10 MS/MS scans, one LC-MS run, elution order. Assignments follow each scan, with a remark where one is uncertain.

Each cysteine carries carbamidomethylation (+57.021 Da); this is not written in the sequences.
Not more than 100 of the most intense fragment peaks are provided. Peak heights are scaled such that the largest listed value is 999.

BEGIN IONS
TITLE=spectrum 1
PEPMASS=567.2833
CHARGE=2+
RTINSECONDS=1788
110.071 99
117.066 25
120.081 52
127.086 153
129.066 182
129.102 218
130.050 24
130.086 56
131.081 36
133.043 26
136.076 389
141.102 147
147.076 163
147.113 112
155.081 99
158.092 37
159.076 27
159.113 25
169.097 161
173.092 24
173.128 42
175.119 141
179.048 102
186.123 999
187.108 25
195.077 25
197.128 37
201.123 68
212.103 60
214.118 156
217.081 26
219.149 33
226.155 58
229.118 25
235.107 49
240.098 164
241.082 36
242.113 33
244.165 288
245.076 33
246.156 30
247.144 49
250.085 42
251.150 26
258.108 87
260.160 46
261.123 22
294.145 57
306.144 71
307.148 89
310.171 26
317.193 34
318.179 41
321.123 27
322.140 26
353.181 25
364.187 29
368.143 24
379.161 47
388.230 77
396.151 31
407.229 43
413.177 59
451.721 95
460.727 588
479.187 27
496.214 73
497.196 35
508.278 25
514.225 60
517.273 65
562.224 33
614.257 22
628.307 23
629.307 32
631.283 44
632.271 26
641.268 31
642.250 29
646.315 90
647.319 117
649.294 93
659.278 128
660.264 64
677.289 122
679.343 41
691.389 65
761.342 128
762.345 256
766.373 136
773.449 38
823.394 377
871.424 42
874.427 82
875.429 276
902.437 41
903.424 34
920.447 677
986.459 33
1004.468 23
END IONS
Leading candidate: NVPGSGNTYPK 99%
Interpreted peaks: 147.113 [y1], 244.165 [y2], 407.229 [y3], 508.278 [y4], 679.343 [y6], 766.373 [y7], 823.394 [y8], 920.447 [y9], 460.727 [y9 2+], 214.118 [b2], 129.102 [y1-H2O], 130.086 [y1-NH3], 226.155 [y2-H2O], 902.437 [y9-H2O], 903.424 [y9-NH3], 451.721 [y9-H2O 2+], 294.145 [b3-NH3], 186.123 [a2], 127.086 [int(PG-CO)], 155.081 [int(PG)], 197.128 [int(VP)], 242.113 [int(PGS)], 261.123 [int(YP)], 379.161 [int(NTY)], 413.177 [int(PGSGN)], 514.225 [int(PGSGNT)], 136.076 [immonium Y]

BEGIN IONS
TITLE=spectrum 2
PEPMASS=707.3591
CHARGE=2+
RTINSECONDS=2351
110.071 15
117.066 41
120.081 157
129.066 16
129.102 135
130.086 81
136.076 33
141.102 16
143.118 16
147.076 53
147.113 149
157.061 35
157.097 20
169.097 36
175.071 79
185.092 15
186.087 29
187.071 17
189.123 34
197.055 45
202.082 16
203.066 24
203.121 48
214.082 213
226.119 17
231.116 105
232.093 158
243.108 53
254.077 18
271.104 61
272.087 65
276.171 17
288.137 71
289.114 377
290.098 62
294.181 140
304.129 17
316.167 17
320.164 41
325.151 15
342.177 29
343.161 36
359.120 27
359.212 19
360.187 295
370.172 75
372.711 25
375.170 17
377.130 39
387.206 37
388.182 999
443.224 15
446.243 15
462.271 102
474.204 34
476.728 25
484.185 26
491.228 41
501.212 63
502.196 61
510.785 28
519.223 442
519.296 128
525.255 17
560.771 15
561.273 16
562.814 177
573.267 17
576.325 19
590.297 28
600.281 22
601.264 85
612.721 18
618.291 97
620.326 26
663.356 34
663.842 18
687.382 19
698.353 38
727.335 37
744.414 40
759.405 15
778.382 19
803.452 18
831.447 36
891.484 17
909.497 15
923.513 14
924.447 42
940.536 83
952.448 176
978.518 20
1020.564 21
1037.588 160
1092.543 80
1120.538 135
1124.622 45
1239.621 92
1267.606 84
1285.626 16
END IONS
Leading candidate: SSDSPPRPQPAFK 99%
Interpreted peaks: 147.113 [y1], 294.181 [y2], 462.271 [y4], 687.382 [y6], 940.536 [y8], 1037.588 [y9], 519.296 [y9 2+], 1124.622 [y10], 562.814 [y10 2+], 620.326 [y11 2+], 663.842 [y12 2+], 175.071 [b2], 290.098 [b3], 377.130 [b4], 727.335 [b7], 952.448 [b9], 476.728 [b9 2+], 525.255 [b10 2+], 1120.538 [b11], 560.771 [b11 2+], 1267.606 [b12], 129.102 [y1-H2O], 130.086 [y1-NH3], 276.171 [y2-H2O], 923.513 [y8-NH3], 1020.564 [y9-NH3], 510.785 [y9-NH3 2+], 157.061 [b2-H2O], 272.087 [b3-H2O], 359.120 [b4-H2O], 147.076 [a2], 924.447 [a9], 1092.543 [a11], 698.353 [precursor-H2O 2+], 316.167 [int(PAF)], 576.325 [int(PPRPQ)], 120.081 [immonium F], 561.273 [b11 2+ isotope]

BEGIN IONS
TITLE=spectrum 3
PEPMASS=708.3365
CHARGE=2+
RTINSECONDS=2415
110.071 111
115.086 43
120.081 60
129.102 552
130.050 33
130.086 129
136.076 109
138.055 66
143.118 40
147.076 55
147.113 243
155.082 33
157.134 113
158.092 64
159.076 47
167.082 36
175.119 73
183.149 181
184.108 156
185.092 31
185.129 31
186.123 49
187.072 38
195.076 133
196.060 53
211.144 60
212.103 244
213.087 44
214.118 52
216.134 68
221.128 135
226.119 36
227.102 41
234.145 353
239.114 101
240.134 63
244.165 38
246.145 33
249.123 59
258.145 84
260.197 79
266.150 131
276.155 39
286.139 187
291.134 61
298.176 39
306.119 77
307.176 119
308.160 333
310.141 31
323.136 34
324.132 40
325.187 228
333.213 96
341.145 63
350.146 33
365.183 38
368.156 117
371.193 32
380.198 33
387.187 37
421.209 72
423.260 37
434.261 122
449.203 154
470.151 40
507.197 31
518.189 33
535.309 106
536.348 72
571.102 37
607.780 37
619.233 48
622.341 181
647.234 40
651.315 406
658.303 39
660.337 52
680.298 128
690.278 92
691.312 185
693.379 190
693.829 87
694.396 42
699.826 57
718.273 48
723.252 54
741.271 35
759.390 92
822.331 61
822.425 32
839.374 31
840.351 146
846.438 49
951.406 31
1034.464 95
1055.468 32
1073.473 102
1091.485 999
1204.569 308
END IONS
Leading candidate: NPLGDD(-h2o)EASTTVSK 45%; or NPLGD(-h2o)DEASTTVSK 40%
The doubt is over which residue is modified.
Interpreted peaks under the best match: 147.113 [y1], 234.145 [y2], 333.213 [y3], 434.261 [y4], 535.309 [y5], 622.341 [y6], 693.379 [y7], 822.425 [y8], 1034.464 [y10], 1091.485 [y11], 1204.569 [y12], 651.315 [y13 2+], 212.103 [b2], 325.187 [b3], 129.102 [y1-H2O], 130.086 [y1-NH3], 216.134 [y2-H2O], 1073.473 [y11-H2O], 195.076 [b2-NH3], 307.176 [b3-H2O], 308.160 [b3-NH3], 365.183 [b4-NH3], 184.108 [a2], 699.826 [precursor-NH3 2+], 159.076 [int(AS)], 183.149 [int(PL-CO)], 211.144 [int(PL)], 286.139 [int(LGD)]

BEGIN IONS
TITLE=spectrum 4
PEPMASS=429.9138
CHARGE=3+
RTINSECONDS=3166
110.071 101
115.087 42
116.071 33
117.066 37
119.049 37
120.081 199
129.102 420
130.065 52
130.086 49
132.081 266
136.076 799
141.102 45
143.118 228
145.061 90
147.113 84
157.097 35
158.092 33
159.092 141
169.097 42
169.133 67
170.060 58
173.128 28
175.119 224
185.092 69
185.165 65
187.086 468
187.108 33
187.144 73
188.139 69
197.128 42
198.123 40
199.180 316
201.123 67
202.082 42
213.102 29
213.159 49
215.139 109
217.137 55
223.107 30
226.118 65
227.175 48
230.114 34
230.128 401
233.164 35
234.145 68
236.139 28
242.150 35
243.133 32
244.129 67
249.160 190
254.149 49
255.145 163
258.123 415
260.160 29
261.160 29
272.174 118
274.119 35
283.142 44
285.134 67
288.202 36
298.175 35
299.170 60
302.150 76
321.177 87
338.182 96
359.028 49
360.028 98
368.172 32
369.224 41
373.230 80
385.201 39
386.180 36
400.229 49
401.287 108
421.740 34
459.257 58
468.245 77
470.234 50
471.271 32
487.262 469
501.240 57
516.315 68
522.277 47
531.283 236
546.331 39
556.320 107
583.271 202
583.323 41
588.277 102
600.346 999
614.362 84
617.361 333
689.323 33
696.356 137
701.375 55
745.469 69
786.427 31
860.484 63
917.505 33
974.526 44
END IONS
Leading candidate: IISGGN(deam)KTDILR 99%
Interpreted peaks: 175.119 [y1], 288.202 [y2], 401.287 [y3], 516.315 [y4], 617.361 [y5], 373.230 [y6 2+], 860.484 [y7], 917.505 [y8], 459.257 [y8 2+], 974.526 [y9], 531.283 [y10 2+], 227.175 [b2], 158.092 [y1-NH3], 421.740 [y7-H2O 2+], 522.277 [y10-H2O 2+], 199.180 [a2], 202.082 [int(SGG)]

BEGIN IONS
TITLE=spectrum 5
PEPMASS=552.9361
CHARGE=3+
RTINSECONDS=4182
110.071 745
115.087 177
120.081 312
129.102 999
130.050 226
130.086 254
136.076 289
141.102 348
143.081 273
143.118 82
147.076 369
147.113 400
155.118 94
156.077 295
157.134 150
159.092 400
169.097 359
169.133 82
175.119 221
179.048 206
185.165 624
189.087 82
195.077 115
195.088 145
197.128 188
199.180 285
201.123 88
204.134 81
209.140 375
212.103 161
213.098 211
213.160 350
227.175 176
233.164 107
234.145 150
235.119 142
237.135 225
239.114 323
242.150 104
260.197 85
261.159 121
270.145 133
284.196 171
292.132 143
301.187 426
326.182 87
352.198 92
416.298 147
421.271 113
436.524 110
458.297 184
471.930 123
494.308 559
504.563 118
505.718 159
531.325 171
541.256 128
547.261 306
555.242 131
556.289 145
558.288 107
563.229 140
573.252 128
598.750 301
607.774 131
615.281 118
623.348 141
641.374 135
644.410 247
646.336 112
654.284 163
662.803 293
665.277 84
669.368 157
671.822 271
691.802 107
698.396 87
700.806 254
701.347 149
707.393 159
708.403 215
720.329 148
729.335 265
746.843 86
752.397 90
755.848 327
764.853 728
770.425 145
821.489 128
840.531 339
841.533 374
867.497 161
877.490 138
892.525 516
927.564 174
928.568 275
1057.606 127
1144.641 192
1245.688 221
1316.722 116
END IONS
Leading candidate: unidentified

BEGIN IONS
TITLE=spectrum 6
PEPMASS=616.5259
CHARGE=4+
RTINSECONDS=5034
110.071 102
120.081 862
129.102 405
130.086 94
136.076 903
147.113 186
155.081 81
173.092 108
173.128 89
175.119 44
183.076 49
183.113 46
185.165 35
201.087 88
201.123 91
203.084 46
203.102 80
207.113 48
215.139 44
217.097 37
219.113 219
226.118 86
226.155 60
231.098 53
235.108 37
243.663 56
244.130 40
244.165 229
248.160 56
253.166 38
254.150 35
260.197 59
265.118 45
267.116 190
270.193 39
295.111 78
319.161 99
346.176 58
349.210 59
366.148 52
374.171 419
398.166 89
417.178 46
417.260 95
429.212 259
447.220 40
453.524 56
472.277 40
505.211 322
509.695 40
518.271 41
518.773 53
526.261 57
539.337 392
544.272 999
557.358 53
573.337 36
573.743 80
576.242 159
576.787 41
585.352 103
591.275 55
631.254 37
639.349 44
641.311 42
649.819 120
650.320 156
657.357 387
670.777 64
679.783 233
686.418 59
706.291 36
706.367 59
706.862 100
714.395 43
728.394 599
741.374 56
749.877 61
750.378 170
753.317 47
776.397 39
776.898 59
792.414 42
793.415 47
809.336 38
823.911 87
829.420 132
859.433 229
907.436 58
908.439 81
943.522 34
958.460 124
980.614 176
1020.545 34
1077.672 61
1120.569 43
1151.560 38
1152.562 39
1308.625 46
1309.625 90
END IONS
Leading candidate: LRFPAEDEFPDLSGHNNHMAK, carrying a calcium ion in place of two protons (+37.947 Da) at an undetermined site 40%
Interpreted peaks: 147.113 [y1], 631.254 [y11 2+], 679.783 [y12 2+], 453.524 [y12 3+], 753.317 [y13 2+], 270.193 [b2], 417.260 [b3], 585.352 [b5], 714.395 [b6], 829.420 [b7], 958.460 [b8], 129.102 [y1-H2O], 130.086 [y1-NH3], 201.123 [y2-NH3], 670.777 [y12-H2O 2+], 253.166 [b2-NH3], 557.358 [a5], 374.171 [int(EFP)], 110.071 [immonium H], 120.081 [immonium F]

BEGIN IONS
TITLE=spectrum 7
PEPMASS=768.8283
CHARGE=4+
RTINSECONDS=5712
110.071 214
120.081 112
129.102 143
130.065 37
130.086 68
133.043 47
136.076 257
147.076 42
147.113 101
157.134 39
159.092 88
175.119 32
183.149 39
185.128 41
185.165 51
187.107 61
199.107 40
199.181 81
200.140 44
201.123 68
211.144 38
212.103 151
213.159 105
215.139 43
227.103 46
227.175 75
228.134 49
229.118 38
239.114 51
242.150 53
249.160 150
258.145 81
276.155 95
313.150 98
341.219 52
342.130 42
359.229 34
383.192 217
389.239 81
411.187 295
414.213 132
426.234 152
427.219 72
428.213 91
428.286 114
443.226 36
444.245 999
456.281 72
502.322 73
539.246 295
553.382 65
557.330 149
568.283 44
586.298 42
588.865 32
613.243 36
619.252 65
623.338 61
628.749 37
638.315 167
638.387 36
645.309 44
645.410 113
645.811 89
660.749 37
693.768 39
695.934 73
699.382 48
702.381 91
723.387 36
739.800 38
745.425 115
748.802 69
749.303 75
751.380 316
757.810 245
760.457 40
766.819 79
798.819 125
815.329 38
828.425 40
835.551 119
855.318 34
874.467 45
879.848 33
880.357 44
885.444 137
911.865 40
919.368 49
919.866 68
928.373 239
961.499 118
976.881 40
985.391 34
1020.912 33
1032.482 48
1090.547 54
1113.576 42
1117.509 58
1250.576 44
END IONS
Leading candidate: YLHTALEGM(ox)ANPEDPECESEGWLLEK, carrying a calcium ion in place of two protons (+37.947 Da) at an undetermined site 90%
Interpreted peaks: 147.113 [y1], 276.155 [y2], 389.239 [y3], 502.322 [y4], 745.425 [y6], 874.467 [y7], 961.499 [y8], 1090.547 [y9], 1250.576 [y10], 757.810 [y12 2+], 815.329 [y13 2+], 879.848 [y14 2+], 928.373 [y15 2+], 985.391 [y16 2+], 1020.912 [y17 2+], 414.213 [b3], 586.298 [b5], 699.382 [b6], 828.425 [b7], 885.444 [b8], 443.226 [b8 2+], 1032.482 [b9], 911.865 [b16 2+], 129.102 [y1-H2O], 130.086 [y1-NH3], 258.145 [y2-H2O], 748.802 [y12-H2O 2+], 749.303 [y12-NH3 2+], 919.368 [y15-H2O 2+], 919.866 [y15-NH3 2+], 976.881 [y16-NH3 2+], 568.283 [b5-H2O], 249.160 [a2], 342.130 [int(PED)], 110.071 [immonium H], 133.043 [immonium C(cam)], 136.076 [immonium Y], 159.092 [immonium W], 880.357 [y14 2+ isotope]

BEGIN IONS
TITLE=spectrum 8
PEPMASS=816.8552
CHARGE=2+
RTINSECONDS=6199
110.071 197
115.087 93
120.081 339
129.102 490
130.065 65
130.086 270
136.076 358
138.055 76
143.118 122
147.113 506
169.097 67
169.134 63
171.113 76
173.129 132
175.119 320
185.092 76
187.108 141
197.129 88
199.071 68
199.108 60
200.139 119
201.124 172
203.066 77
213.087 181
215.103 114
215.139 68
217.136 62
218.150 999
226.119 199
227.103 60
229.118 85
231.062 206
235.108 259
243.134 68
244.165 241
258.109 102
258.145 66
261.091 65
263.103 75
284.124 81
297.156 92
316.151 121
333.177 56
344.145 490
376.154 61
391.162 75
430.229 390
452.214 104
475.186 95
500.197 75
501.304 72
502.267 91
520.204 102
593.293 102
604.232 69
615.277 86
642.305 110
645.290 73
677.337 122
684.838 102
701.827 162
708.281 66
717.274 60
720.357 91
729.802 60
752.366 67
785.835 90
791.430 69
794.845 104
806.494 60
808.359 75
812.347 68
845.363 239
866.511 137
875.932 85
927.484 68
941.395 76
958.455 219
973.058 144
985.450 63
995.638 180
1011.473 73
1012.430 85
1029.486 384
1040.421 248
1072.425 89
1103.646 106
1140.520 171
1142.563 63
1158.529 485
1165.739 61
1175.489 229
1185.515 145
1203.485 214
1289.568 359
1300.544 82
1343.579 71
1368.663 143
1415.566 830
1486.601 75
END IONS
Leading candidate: DDLMEALTEYPDAK and a sodium ion in place of a proton (+21.982 Da), position not fixed by the fragments 90%
Interpreted peaks: 147.113 [y1], 218.150 [y2], 333.177 [y3], 430.229 [y4], 593.293 [y5], 845.363 [y7], 958.455 [y8], 1029.486 [y9], 1158.529 [y10], 1289.568 [y11], 645.290 [y11 2+], 701.827 [y12 2+], 231.062 [b2], 344.145 [b3], 475.186 [b4], 604.232 [b5], 1040.421 [b9], 1203.485 [b10], 1300.544 [b11], 1415.566 [b12], 1486.601 [b13], 129.102 [y1-H2O], 130.086 [y1-NH3], 200.139 [y2-H2O], 201.124 [y2-NH3], 1011.473 [y9-H2O], 1140.520 [y10-H2O], 203.066 [a2], 316.151 [a3], 1012.430 [a9], 1175.489 [a10], 185.092 [int(PD-CO)], 197.129 [int(LT-H2O)], 213.087 [int(PD)], 215.139 [int(LT)], 229.118 [int(DL)], 261.091 [int(ME)], 284.124 [int(PDA)], 136.076 [immonium Y]

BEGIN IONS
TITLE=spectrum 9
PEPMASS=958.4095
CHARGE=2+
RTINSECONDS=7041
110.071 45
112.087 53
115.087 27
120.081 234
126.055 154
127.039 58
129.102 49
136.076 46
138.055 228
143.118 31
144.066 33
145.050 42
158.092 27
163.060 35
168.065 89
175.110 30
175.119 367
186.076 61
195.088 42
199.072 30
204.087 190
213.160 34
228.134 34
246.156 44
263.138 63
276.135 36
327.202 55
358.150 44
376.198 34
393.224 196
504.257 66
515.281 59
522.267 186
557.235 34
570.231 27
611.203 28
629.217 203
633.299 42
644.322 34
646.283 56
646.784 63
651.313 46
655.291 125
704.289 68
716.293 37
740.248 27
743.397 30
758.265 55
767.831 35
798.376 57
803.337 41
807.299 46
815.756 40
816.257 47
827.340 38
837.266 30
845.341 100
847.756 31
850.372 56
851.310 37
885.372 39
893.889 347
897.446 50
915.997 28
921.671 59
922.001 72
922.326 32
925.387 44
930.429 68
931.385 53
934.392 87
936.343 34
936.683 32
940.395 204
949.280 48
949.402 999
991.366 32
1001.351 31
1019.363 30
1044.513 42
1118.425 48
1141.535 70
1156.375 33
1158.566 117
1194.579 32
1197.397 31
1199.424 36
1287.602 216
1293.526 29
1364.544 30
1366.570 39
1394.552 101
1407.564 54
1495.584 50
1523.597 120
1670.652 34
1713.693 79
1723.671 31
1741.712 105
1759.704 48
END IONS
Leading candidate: no peptide assigned

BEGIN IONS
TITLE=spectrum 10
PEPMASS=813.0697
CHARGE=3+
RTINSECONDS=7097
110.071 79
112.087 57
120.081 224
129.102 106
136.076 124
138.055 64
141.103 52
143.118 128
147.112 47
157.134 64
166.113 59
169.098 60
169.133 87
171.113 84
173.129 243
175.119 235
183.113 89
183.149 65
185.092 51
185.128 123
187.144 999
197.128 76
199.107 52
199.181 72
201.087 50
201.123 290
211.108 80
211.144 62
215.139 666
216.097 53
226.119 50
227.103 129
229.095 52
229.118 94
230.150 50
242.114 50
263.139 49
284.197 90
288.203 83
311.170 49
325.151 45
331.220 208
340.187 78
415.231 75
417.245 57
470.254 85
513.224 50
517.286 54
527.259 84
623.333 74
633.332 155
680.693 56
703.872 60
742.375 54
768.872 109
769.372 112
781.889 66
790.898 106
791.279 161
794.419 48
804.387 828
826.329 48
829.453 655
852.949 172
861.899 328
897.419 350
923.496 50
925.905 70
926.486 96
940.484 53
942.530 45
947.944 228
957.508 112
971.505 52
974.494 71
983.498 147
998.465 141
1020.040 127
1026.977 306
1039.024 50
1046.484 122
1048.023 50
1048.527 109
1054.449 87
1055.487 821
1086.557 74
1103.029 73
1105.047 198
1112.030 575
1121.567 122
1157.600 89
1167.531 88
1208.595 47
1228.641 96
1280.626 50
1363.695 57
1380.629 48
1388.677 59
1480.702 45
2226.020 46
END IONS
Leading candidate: EVNENFAIDLIAEQPVSQVGSR with a sodium ion in place of a proton (+21.982 Da); the site is not settled 90%
Interpreted peaks: 175.119 [y1], 633.332 [y6], 829.453 [y8], 415.231 [y8 2+], 957.508 [y9], 1086.557 [y10], 1157.600 [y11], 852.949 [y16 2+], 926.486 [y17 2+], 983.498 [y18 2+], 1048.023 [y19 2+], 1105.047 [y20 2+], 229.118 [b2], 1054.449 [b9], 1167.531 [b10], 1280.626 [b11], 1480.702 [b13], 940.484 [y9-NH3], 470.254 [y9-H2O 2+], 974.494 [y18-H2O 2+], 1039.024 [y19-H2O 2+], 211.108 [b2-H2O], 325.151 [b3-H2O], 201.123 [a2], 112.087 [immonium R-NH3], 120.081 [immonium F], 1048.527 [y19 2+ isotope]

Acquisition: Source species: Bos taurus. Recorded for this sample: material: rod outer segment membranes. The proteins were cleaved with trypsin. The peptide ions were fragmented by HCD; the mass spectrometer was Orbitrap Exploris 480.